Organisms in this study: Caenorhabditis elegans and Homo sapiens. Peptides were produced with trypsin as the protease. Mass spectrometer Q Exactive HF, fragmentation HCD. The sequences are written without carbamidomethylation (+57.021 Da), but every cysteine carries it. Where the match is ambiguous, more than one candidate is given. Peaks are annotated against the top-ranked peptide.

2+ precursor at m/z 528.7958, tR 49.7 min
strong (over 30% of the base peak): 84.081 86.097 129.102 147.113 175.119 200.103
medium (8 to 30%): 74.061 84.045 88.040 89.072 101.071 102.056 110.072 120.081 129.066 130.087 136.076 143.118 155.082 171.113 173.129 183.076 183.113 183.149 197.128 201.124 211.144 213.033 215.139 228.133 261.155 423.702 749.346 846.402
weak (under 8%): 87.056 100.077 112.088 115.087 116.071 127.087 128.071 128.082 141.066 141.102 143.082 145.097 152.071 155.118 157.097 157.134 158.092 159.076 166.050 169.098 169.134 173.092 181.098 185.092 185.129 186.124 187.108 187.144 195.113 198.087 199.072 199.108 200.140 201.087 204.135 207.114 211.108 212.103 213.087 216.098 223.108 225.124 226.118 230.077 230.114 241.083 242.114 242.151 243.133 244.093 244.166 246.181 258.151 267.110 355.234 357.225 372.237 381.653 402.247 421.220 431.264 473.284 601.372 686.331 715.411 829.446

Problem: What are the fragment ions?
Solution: 147.113: y1 +K, 204.135: y2 +G, 261.155: y3 +G, 431.264: y5 +GI, 601.372: y7 +GL, 715.411: y8 +N, 829.446: y9 +N, 228.133: b2 +LN, 129.102: y1-H2O, 130.087: y1-NH3, 186.124: y2-H2O, 187.108: y2-NH3, 211.108: b2-NH3, 200.140: a2, 84.081: imm. K-NH3, 86.097: imm. L/I, 87.056: imm. N

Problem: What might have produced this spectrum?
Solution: LNNNGLGIGGK - 0.99

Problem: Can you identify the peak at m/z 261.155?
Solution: m/z 261.155, ion y3, the last 3 residues (GGK), charge 1+.

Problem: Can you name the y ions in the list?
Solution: y1, y2, y3, y5, y7, y8 and y9.

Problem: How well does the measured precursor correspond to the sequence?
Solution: Expected m/z 528.7935; deviation +4.4 ppm.

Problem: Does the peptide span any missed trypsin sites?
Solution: No.